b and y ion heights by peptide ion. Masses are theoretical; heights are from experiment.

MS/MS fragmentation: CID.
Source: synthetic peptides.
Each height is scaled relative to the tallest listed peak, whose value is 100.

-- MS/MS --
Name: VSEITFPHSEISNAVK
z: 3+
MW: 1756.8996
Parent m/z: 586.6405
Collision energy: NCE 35
#Mass	int	label
187.108	3.45	b_2
246.181	0.06	y_2
259.650	0.03	y_5^2
316.150	4.19	b_3
316.192	4.19	y_6^2
317.218	0.57	y_3
424.230	0.09	y_8^2
429.234	5.65	b_4
431.261	0.40	y_4
456.235	0.52	b_8^2
492.759	4.65	y_9^2
499.751	0.13	b_9^2
530.282	2.62	b_5
541.285	24.95	y_10^2
564.272	0.52	b_10^2
614.820	23.77	y_11^2
620.814	0.13	b_11^2
631.377	0.76	y_6
665.344	68.41	y_12^2
677.350	1.51	b_6
721.886	49.02	y_13^2
756.870	0.31	b_14^2
760.420	0.32	y_7
774.403	0.10	b_7
786.407	100.00	y_14^2
806.404	0.25	b_15^2
829.923	48.58	y_15^2
847.452	1.35	y_8
911.462	0.05	b_8
984.511	0.27	y_9
1081.564	2.16	y_10
1127.537	0.03	b_10
1228.632	0.12	y_11
1240.621	0.02	b_11
1327.653	0.01	b_12
1329.680	0.08	y_12
1512.733	0.02	b_14

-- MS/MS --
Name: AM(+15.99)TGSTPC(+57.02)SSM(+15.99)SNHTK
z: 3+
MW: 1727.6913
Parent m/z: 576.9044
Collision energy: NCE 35
#Mass	int	label
219.080	8.62	b_2
248.160	0.81	y_2
250.135	0.06	y_4^2
293.651	0.07	y_5^2
320.127	1.84	b_3
367.169	0.41	y_6^2
377.149	0.39	b_4
385.219	0.34	y_3
410.685	0.51	y_7^2
454.201	0.49	y_8^2
464.181	0.22	b_5
565.229	44.95	b_6
582.742	3.86	y_10^2
586.294	0.87	y_5
633.266	3.40	y_11^2
676.782	3.75	y_12^2
705.293	26.64	y_13^2
733.330	1.11	y_6
741.276	0.79	b_14^2
755.817	100.00	y_14^2
791.800	0.89	b_15^2
820.362	1.28	y_7
822.312	0.15	b_8
907.394	0.93	y_8
909.344	0.10	b_9
1067.424	0.22	y_9
1164.477	0.66	y_10
1265.525	0.03	y_11

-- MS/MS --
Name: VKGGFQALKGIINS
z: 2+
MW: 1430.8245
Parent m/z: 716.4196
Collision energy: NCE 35
#Mass	int	label
220.093	5.35	y_2
228.171	14.45	b_2
285.192	3.27	b_3
333.177	13.40	y_3
342.214	2.05	b_4
372.734	0.45	y_7^2
401.235	1.18	b_8^2
446.261	2.27	y_4
465.282	3.14	b_9^2
472.282	2.89	y_9^2
489.282	11.18	b_5
493.793	2.68	b_10^2
503.282	6.51	y_5
550.335	19.69	b_11^2
574.327	8.62	y_11^2
606.877	87.65	b_12^2
617.341	22.35	b_6
631.377	46.26	y_6
663.898	100.00	b_13^2
666.885	40.14	y_13^2
688.378	51.32	b_7
744.461	20.28	y_7
801.462	65.82	b_8
815.499	32.89	y_8
929.557	55.71	b_9
943.557	17.21	y_9
986.578	13.37	b_10
1090.625	8.09	y_10
1099.662	83.79	b_11
1147.647	10.40	y_11
1204.668	89.55	y_12
1212.746	48.97	b_12
1326.789	0.16	b_13

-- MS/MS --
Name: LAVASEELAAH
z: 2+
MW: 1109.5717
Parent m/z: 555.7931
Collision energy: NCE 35
#Mass	int	label
156.077	0.79	y_1
185.128	20.75	b_2
227.114	7.64	y_2
284.197	29.91	b_3
298.151	23.85	y_3
355.234	24.99	b_4
378.680	2.21	y_7^2
411.235	14.14	y_4
414.198	3.21	y_8^2
442.266	9.45	b_5
463.733	83.20	y_9^2
499.251	4.75	y_10^2
540.278	24.08	y_5
571.309	6.74	b_6
669.320	30.62	y_6
700.351	10.33	b_7
756.352	95.65	y_7
813.435	26.90	b_8
827.389	100.00	y_8
884.472	10.29	b_9
926.458	60.64	y_9
955.509	6.90	b_10
997.495	5.25	y_10

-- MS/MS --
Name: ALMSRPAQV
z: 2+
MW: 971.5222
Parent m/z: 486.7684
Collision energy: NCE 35
#Mass	int	label
185.128	21.30	b_2
246.145	6.73	y_2
280.155	0.66	b_5^2
316.169	6.56	b_3
317.182	3.40	y_3
329.188	0.52	y_6^2
364.200	1.79	b_7^2
394.708	23.78	y_7^2
403.201	3.63	b_4
414.235	55.71	y_4
428.229	100.00	b_8^2
451.250	3.67	y_8^2
559.302	52.69	b_5
570.336	7.57	y_5
656.355	1.09	b_6
657.368	32.98	y_6
727.392	6.65	b_7
788.408	57.86	y_7
855.451	8.45	b_8

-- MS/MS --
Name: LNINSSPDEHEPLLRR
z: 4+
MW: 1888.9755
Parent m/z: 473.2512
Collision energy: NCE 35
#Mass	int	label
166.114	0.13	y_2^2
175.119	0.90	y_1
218.818	0.04	y_5^3
228.134	23.93	b_2
261.833	0.06	y_6^3
279.198	0.18	y_4^2
307.519	1.04	y_7^3
327.724	4.92	y_5^2
331.220	0.19	y_2
341.218	4.29	b_3
350.533	6.98	y_8^3
392.245	1.70	y_6^2
421.226	22.96	y_10^3
444.304	2.97	y_3
450.237	5.27	y_11^3
455.261	4.27	b_4
460.775	5.69	y_7^2
479.248	8.15	y_12^3
517.262	43.16	y_13^3
525.296	4.77	y_8^2
554.957	100.00	y_14^3
557.388	0.35	y_4
582.810	2.82	y_9^2
592.971	17.00	y_15^3
618.778	0.92	b_11^2
629.325	0.59	b_6
631.336	27.93	y_10^2
654.441	0.33	y_5
667.305	0.13	b_12^2
674.852	11.15	y_11^2
718.368	19.97	y_12^2
723.847	0.89	b_13^2
726.378	0.03	b_7
775.390	15.45	y_13^2
780.389	1.19	b_14^2
783.484	0.02	y_6
831.932	0.06	y_14^2
841.405	1.32	b_8
970.448	0.10	b_9
1107.506	0.04	b_10

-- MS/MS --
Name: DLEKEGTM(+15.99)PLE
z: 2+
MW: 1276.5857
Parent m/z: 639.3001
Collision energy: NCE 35
#Mass	int	label
229.118	4.63	b_2
261.145	3.79	y_2
308.153	0.02	b_5^2
358.161	59.23	b_3
358.197	59.23	y_3
387.187	0.21	b_7^2
460.705	1.38	b_8^2
460.723	1.38	y_8^2
486.256	3.76	b_4
505.233	7.52	y_4
509.232	8.11	b_9^2
525.245	7.98	y_9^2
565.774	30.15	b_10^2
581.787	2.93	y_10^2
606.280	7.03	y_5
615.298	7.89	b_5
663.302	5.82	y_6
672.320	4.00	b_6
773.368	8.67	b_7
792.344	9.52	y_7
920.403	100.00	b_8
920.439	100.00	y_8
1017.456	2.19	b_9
1049.482	9.12	y_9
1130.540	8.01	b_10
1162.566	0.04	y_10

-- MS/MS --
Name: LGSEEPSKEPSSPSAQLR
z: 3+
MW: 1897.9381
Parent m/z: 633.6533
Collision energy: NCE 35
#Mass	int	label
175.119	0.05	y_1
244.153	1.07	y_4^2
258.145	3.23	b_3
288.203	2.70	y_2
336.195	35.77	y_6^2
379.711	16.76	y_7^2
387.187	5.29	b_4
416.262	6.26	y_3
423.227	0.74	y_8^2
471.754	40.92	y_9^2
479.230	5.45	b_9^2
487.299	10.85	y_4
516.230	23.10	b_5
527.756	10.58	b_10^2
536.275	2.98	y_10^2
571.272	32.23	b_11^2
574.331	17.35	y_5
600.323	7.46	y_11^2
613.283	7.60	b_6
614.788	33.74	b_12^2
643.839	3.01	y_12^2
663.315	2.24	b_13^2
671.383	69.48	y_6
692.365	100.00	y_13^2
700.315	1.94	b_7
706.831	2.73	b_14^2
742.349	1.47	b_15^2
756.886	32.25	y_14^2
758.416	23.03	y_7
806.378	1.93	b_16^2
821.408	16.69	y_15^2
828.410	8.86	b_8
845.448	10.00	y_8
864.924	10.19	y_16^2
893.434	17.86	y_17^2
942.500	10.60	y_9
957.452	16.59	b_9
1054.505	0.37	b_10
1071.543	1.49	y_10
1141.537	5.94	b_11
1199.638	0.06	y_11
1228.569	12.89	b_12

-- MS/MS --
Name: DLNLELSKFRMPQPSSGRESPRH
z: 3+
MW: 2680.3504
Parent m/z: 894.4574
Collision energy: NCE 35
#Mass	int	label
312.178	1.36	y_2
313.156	1.31	y_5^2
343.161	15.41	b_3
391.207	1.26	y_6^2
409.231	3.86	y_3
419.718	1.34	y_7^2
456.245	9.20	b_4
457.253	2.91	b_8^2
463.234	1.87	y_8^2
496.263	22.05	y_4
555.276	6.08	y_10^2
585.288	11.03	b_5
608.838	7.77	b_10^2
619.305	2.01	y_11^2
625.305	6.66	y_5
667.832	8.64	y_12^2
674.358	3.73	b_11^2
698.372	6.24	b_6
722.884	3.03	b_12^2
733.352	26.06	y_13^2
781.406	7.23	y_6
785.404	6.13	b_7
786.914	19.02	b_13^2
835.440	5.64	b_14^2
838.428	27.42	y_7
878.956	10.48	b_15^2
884.937	7.20	y_15^2
913.499	6.25	b_8
922.472	1.88	b_16^2
925.460	6.35	y_8
948.984	5.04	y_16^2
992.500	8.64	y_17^2
1012.492	4.00	y_9
1029.033	24.08	b_18^2
1049.042	5.64	y_18^2
1060.567	7.33	b_9
1093.555	100.00	b_19^2
1109.545	4.22	y_10
1113.563	9.82	y_19^2
1137.071	6.19	b_20^2
1170.105	2.85	y_20^2
1185.597	12.62	b_21^2
1216.668	10.81	b_10
1237.603	1.04	y_11
1263.648	41.28	b_22^2
1283.669	1.27	y_22^2
1334.656	0.79	y_12
1347.709	10.00	b_11
1444.762	0.75	b_12
1465.696	0.40	y_13
1572.820	5.82	b_13
1669.873	0.34	b_14
1756.905	0.68	b_15
1768.866	0.05	y_15
1843.937	0.22	b_16
1896.961	0.07	y_16
1900.959	0.46	b_17

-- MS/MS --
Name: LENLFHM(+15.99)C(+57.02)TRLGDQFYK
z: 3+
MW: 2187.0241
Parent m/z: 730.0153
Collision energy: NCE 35
#Mass	int	label
229.126	5.59	y_3^2
243.134	20.84	b_2
293.155	3.57	y_4^2
357.177	34.16	b_3
379.179	5.27	y_6^2
451.215	10.81	b_7^2
457.245	3.93	y_3
470.261	10.74	b_4
531.231	15.32	b_8^2
564.296	8.42	y_9^2
585.303	49.95	y_4
617.329	35.03	b_5
644.311	17.13	y_10^2
716.347	24.32	b_11^2
717.829	50.59	y_11^2
744.858	3.73	b_12^2
754.388	26.29	b_6
757.352	12.82	y_6
786.358	100.00	y_12^2
802.371	87.65	b_13^2
866.401	30.71	b_14^2
870.436	3.45	y_7
901.424	16.93	b_7
916.435	25.59	y_14^2
973.456	38.96	y_15^2
1021.467	49.24	b_16^2
1026.537	5.14	y_8
1037.977	13.23	y_16^2
1127.584	13.81	y_9
1162.502	1.84	b_9

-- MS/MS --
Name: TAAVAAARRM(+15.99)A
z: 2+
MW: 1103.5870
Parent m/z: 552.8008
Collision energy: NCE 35
#Mass	int	label
173.092	10.09	b_2
237.090	2.34	y_2
244.129	26.51	b_3
343.198	12.31	b_4
346.187	0.95	y_6^2
356.709	0.56	b_8^2
381.706	1.54	y_7^2
393.191	6.70	y_3
414.235	8.11	b_5
431.240	2.77	y_8^2
434.759	50.63	b_9^2
466.758	12.59	y_9^2
485.272	100.00	b_6
502.277	5.21	y_10^2
508.277	41.67	b_10^2
556.309	1.84	b_7
620.330	1.35	y_5
691.367	1.60	y_6
712.410	11.42	b_8
762.404	2.86	y_7
861.472	0.49	y_8
868.511	4.35	b_9
932.509	0.48	y_9

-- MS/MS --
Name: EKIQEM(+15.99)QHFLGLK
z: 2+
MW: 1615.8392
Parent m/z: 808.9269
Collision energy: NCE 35
#Mass	int	label
258.145	6.09	b_2
260.197	4.52	y_2
317.218	38.53	y_3
371.229	27.98	b_3
388.186	1.69	b_6^2
421.748	0.55	y_7^2
430.302	31.96	y_4
452.216	2.00	b_7^2
495.266	3.84	y_8^2
499.287	13.40	b_4
520.745	2.08	b_8^2
559.787	3.28	y_9^2
577.371	55.27	y_5
594.279	6.29	b_9^2
623.816	23.14	y_10^2
628.330	26.27	b_5
650.821	11.31	b_10^2
679.332	27.81	b_11^2
680.358	80.22	y_11^2
714.430	49.10	y_6
735.874	100.00	b_12^2
744.406	60.35	y_12^2
775.365	6.70	b_6
842.488	24.44	y_7
903.424	10.12	b_7
989.524	63.72	y_8
1040.483	30.20	b_8
1118.566	55.32	y_9
1187.551	21.98	b_9
1246.625	54.69	y_10
1300.635	43.51	b_10
1357.657	8.45	b_11
1359.709	27.20	y_11
1470.741	5.83	b_12
1487.804	0.29	y_12

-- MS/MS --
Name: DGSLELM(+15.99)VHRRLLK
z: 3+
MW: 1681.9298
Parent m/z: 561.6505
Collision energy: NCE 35
#Mass	int	label
173.056	3.14	b_2
187.144	2.35	y_3^2
260.088	6.67	b_3
260.197	6.67	y_2
265.195	0.10	y_4^2
343.245	7.45	y_5^2
373.172	3.01	b_4
373.281	3.01	y_3
461.309	3.97	y_7^2
499.734	1.68	b_9^2
502.214	7.06	b_5
529.382	11.91	y_4
534.827	38.45	y_8^2
577.785	2.27	b_10^2
591.369	54.83	y_9^2
615.298	3.80	b_6
655.835	100.00	b_11^2
655.890	100.00	y_10^2
685.483	1.56	y_5
712.377	27.73	b_12^2
712.432	27.73	y_11^2
755.948	41.24	y_12^2
762.334	1.29	b_7
768.919	17.59	b_13^2
784.459	12.52	y_13^2
822.542	0.54	y_6
861.402	1.35	b_8
921.610	0.37	y_7
998.461	0.37	b_9
1154.562	0.06	b_10

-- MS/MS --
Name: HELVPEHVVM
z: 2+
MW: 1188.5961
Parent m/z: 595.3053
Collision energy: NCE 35
#Mass	int	label
249.127	7.90	y_2
267.109	7.66	b_2
348.195	0.98	y_3
353.182	0.93	b_6^2
356.178	0.61	y_6^2
380.193	3.16	b_3
405.713	0.37	y_7^2
421.711	64.60	b_7^2
462.255	4.27	y_8^2
471.246	100.00	b_8^2
479.261	18.09	b_4
485.254	3.86	y_4
520.780	85.01	b_9^2
576.314	1.40	b_5
614.297	0.62	y_5
705.357	5.60	b_6
711.349	16.41	y_6
810.418	5.03	y_7
842.416	5.73	b_7
923.502	8.77	y_8
941.484	5.28	b_8
1040.552	1.16	b_9
1052.544	3.17	y_9